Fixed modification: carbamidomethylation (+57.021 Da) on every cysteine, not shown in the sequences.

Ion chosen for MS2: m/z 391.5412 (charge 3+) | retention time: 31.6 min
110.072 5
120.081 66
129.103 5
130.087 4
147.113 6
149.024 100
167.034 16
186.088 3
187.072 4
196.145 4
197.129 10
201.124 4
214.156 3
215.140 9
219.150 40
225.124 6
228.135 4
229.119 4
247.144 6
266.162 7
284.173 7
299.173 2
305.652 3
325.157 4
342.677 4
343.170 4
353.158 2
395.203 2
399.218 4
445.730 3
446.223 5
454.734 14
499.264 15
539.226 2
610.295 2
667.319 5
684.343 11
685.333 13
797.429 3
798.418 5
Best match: FVQ[Deamidated]LGQSQHK (0.85); FVQLGQ[Deamidated]SQHK (0.15)
PTMs: deamidation on Q3
Theoretical neutral mass: 1171.5986 Da
Precursor error: +2.7 ppm
Taxon: Homo sapiens
Matched peaks, assuming the first: 120.081 F immonium | 219.150 a2 | 499.264 y4 | 454.734 y8-H2O(2+) | 684.343 y6 | 284.173 y2 | 266.162 y2-H2O | 147.113 y1 | 247.144 b2 | 667.319 y6-NH3 | 110.072 H immonium | 129.103 y1-H2O | 342.677 y6(2+) | 201.124 VQ[Deamidated]-CO internal | 130.087 y1-NH3 | 229.119 VQ[Deamidated] internal | 399.218 y7(2+) | 797.429 y7 | 186.088 GQ internal | 305.652 y5-NH3(2+) | 299.173 LGQ internal | 610.295 y5-NH3 | 395.203 y3-NH3 | 353.158 SQH internal

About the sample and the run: organism=Homo sapiens. Cleaved with trypsin. Fragmentation type: HCD.